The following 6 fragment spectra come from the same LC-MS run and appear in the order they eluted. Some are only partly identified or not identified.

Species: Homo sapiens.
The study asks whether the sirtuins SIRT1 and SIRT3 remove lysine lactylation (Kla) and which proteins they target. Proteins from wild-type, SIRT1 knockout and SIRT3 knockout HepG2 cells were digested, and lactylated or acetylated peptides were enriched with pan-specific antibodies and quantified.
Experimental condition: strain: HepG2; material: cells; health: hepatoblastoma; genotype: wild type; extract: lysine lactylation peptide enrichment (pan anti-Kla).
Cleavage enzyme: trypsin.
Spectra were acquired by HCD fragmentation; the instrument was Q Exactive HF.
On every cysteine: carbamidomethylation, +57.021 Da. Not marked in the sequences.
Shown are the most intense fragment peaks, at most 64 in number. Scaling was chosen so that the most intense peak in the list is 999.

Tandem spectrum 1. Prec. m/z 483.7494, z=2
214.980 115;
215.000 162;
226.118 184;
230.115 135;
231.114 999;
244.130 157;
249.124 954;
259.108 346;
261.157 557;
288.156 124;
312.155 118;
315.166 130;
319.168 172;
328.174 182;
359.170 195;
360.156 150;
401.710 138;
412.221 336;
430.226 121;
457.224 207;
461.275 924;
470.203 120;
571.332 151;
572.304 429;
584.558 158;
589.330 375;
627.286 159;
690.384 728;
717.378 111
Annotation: y2 +NK (261.157) | y3 +K[+72.0211] (461.275) | y4 +Q (589.330) | y5 +T (690.384) | y2-NH3 (244.130) | y4-NH3 (572.304) | b2-H2O (259.108) | b3-H2O (360.156) | a2 (249.124) | internal TQ (230.115) | internal K[+72.0211]N (315.166)
Peptide: EFTQK[+72.0211]NK [0.90]
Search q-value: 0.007
From protein: ESF1 homolog (ESF1, Q9H501)
Precursor neutral mass: 965.484 Da
Order taken from the database: E1-F2, N6-K7

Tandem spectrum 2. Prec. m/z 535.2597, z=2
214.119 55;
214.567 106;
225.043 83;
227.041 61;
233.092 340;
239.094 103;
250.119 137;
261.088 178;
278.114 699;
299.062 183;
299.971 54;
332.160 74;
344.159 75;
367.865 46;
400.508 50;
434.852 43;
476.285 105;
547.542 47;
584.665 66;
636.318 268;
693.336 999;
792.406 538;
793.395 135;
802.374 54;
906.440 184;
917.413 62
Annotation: y3 +TK[+72.0211]R (476.285) | y4 +C (636.318) | y5 +G (693.336) | y6 +V (792.406) | y7 +N (906.440) | b2 +YN (278.114) | b2-NH3 (261.088) | a2 (250.119) | internal NV (214.119)
Peptide: YNVGCTK[+72.0211]R [0.90]
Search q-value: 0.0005
From protein: Polyhomeotic-like protein 2 (PHC2, Q8IXK0)
Precursor neutral mass: 1068.505 Da
Order taken from the database: T6-R8

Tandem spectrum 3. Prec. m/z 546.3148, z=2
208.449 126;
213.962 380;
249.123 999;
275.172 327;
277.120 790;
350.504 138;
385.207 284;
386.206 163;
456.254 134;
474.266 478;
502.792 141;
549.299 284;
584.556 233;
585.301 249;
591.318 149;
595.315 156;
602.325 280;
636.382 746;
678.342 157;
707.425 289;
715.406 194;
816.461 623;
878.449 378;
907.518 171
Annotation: y6 (636.382) | y7 +A (707.425) | y8 +K[+72.0211] (907.518) | y9^2 +P (502.792) | b3 +SPK[+72.0211] (385.207) | b4 +A (456.254)
Peptide: SPK[+72.0211]APPPVAR [0.40]
Precursor neutral mass: 1090.615 Da

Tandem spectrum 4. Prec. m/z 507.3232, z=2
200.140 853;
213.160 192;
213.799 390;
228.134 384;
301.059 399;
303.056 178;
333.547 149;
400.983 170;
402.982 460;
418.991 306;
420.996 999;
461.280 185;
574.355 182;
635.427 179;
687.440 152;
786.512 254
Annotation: y3 +K[+72.0211]NK (461.280) | y4 +L (574.355) | y5 +L (687.440) | y6 +V (786.512) | b2 +NI (228.134) | a2 (200.140)
Peptide: NIVLLK[+72.0211]NK [0.85]
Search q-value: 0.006
From protein: Methylcytosine dioxygenase TET2 (TET2, Q6N021)
Precursor neutral mass: 1012.632 Da
Order taken from the database: N1-I2, K6-K8

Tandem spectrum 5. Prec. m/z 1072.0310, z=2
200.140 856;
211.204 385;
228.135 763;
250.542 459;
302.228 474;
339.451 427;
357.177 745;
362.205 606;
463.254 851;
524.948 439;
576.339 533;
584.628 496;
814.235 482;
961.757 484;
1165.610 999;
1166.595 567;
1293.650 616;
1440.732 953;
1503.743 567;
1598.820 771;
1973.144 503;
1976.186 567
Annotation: y3 +SQK (362.205) | y4 +T (463.254) | y5 +L (576.339) | y10 (1165.610) | y11 +Q (1293.650) | y12 +F (1440.732) | y14 +SA (1598.820) | b2 +NL (228.135) | b3 +E (357.177) | a2 (200.140)
Peptide: NLETSSAFQSSSQK[+72.0211]LTSQK [0.90]
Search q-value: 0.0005
From protein: Zinc finger protein 281 (ZNF281, Q9Y2X9)
Precursor neutral mass: 2142.047 Da
Order taken from the database: N1-L2, T4-S5, S6-A7, S10-K14, S17-K19

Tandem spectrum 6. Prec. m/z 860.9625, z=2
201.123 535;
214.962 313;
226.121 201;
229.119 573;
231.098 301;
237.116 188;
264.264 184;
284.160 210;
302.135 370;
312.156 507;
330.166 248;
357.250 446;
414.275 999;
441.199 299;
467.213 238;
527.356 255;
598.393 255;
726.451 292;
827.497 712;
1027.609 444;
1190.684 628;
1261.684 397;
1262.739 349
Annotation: y3 +PLK (357.250) | y4 +G (414.275) | y5 +L (527.356) | y6 +A (598.393) | y7 +Q (726.451) | y8 +T (827.497) | y9 +K[+72.0211] (1027.609) | y10 +Y (1190.684) | b2 +DL (229.119) | b3 +T (330.166) | b3-H2O (312.156) | b4-H2O (441.199) | a2 (201.123) | internal TE (231.098) | internal TEA (302.135)
Peptide: DLTEAYK[+72.0211]TQALGPLK isolated at M+1 [0.90]
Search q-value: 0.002
From protein: Nuclear receptor corepressor 2 (NCOR2, Q9Y618)
Precursor neutral mass: 1719.910 Da (M+1 peak)
Order taken from the database: D1-L2, E4-A5, P13-K15